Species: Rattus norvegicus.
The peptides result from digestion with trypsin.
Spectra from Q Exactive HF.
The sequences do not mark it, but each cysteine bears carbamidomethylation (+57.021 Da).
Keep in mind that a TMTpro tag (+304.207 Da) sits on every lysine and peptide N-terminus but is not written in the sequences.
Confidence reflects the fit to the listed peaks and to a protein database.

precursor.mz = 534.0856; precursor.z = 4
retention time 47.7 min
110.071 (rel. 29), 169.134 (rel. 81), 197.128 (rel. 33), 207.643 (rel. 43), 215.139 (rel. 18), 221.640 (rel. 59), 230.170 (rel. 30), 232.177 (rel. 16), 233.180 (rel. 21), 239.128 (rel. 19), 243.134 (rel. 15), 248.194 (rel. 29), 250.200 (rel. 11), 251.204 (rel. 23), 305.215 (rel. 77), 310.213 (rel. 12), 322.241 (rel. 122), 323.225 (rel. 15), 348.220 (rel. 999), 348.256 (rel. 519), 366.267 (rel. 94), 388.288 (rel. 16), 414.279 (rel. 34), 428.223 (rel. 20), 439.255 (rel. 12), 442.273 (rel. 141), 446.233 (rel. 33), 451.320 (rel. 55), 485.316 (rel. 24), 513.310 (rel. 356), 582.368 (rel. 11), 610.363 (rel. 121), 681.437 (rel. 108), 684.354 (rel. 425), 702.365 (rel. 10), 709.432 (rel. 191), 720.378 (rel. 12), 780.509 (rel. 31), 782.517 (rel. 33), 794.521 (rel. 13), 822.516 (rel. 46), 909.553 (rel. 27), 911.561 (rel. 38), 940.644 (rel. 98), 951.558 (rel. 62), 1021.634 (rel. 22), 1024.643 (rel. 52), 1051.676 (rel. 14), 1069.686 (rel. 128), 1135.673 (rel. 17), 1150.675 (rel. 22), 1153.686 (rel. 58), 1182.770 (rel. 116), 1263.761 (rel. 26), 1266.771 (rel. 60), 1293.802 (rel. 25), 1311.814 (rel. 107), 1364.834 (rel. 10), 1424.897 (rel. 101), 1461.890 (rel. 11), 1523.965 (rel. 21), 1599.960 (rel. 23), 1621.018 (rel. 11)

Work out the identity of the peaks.
110.071 [Imm-H]; 221.640 [b1++]; 305.215 [intact tag]; 310.213 [PVL internal]; 414.279 [a1]; 439.255 [PVLE internal]; 442.273 [b1]; 451.320 [y1]; 485.316 [a2]; 513.310 [b2]; 582.368 [a3]; 610.363 [b3]; 681.437 [a4]; 709.432 [b4]; 794.521 [a5]; 822.516 [b5]; 940.644 [y3]; 951.558 [b6]; 1051.676 [y4-H2O]; 1069.686 [y4]; 1182.770 [y5]; 1293.802 [y6-H2O]; 1311.814 [y6]; 1424.897 [y7]; 1523.965 [y8]; 1621.018 [y9]

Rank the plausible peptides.
HAPVLELEGKK
Conf.: 99%

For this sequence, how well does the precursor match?
m/z calculated: 534.0858. Resulting error: -0.3 ppm.

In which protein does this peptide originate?
Adenylyl cyclase-associated protein 2 (Cap2, P52481), residues 321 to 331.

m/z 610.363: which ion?
That peak, m/z 610.363, is b3: the first 3 residues (HAP), charge 1+.